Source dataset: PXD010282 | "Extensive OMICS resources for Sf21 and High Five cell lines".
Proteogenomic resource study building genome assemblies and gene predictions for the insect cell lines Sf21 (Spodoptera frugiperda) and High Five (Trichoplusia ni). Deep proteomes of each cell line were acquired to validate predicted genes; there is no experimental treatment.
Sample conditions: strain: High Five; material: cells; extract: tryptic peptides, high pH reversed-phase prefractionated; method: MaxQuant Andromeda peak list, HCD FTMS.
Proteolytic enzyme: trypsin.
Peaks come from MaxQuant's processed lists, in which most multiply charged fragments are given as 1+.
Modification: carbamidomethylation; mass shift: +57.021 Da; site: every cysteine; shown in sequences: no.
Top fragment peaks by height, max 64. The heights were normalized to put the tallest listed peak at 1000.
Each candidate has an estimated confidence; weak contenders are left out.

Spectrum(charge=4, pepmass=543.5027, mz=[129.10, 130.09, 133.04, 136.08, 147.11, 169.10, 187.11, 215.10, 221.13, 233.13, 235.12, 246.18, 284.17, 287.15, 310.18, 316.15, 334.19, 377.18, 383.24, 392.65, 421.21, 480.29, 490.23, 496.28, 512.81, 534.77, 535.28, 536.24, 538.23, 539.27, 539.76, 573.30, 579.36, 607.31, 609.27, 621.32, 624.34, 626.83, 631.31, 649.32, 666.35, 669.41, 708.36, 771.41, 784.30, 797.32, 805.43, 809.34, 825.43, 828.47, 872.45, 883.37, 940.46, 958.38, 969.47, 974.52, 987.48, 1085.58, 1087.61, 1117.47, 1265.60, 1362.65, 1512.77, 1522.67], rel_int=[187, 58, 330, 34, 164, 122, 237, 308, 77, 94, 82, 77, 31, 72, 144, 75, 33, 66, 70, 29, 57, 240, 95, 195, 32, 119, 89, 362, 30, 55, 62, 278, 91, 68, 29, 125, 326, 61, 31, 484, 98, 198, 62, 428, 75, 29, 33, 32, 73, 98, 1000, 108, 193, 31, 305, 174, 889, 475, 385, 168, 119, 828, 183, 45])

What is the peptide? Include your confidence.
KYEDICPSTHN[Deamidated]MDVPHVK (prob. 99%)

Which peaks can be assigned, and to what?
{"y(1)-H2O": 129.10, "y(1)-NH3": 130.09, "immonium C(cam)": 133.04, "immonium Y": 136.08, "y(1)": 147.11, "y(2)": 246.18, "int(VPH)": 334.19, "y(3)": 383.24, "b(3)": 421.21, "y(4)": 480.29, "b(4)": 536.24, "int(PSTHN[Deamidated])": 538.23, "y(9)++": 539.27, "y(5)": 579.36, "a(5)": 621.32, "b(5)-H2O": 631.31, "b(5)": 649.32, "b(6)": 809.34, "y(7)": 825.43, "y(8)": 940.46, "y(11)": 1265.60, "y(12)": 1362.65, "y(13)": 1522.67}

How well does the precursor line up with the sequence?
The theoretical m/z is 543.5029, which gives an error of -0.3 ppm.

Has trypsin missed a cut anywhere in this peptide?
1 left uncut: after K1.

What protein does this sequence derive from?
Eukaryotic translation initiation factor 5A (eIF-5A, P62925, Spodoptera frugiperda), residues 70 to 87.